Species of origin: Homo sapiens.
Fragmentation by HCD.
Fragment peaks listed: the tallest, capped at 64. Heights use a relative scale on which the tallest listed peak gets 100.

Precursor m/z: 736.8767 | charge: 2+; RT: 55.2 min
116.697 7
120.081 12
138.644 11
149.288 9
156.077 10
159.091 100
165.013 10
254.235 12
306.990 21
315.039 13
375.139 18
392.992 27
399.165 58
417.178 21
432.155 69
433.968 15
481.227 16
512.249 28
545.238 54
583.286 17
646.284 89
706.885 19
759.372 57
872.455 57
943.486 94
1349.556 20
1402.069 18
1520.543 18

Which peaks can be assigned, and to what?
159.091 [imm(W)], 943.486 [y8], 646.284 [y5], 432.155 [y3], 399.165 [b3-H2O], 872.455 [y7], 759.372 [y6], 545.238 [y4], 512.249 [b4-H2O], 417.178 [b3], 583.286 [b5-H2O], 156.077 [y1]

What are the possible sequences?
ETWLALLTIM[+15.9949]EH (99%)

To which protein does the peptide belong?
Carboxypeptidase A1 (CPA1, P15085), residues 402 to 413.

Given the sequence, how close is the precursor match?
Theory gives m/z 736.8763; the error is then +0.5 ppm.

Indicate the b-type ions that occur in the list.
b3.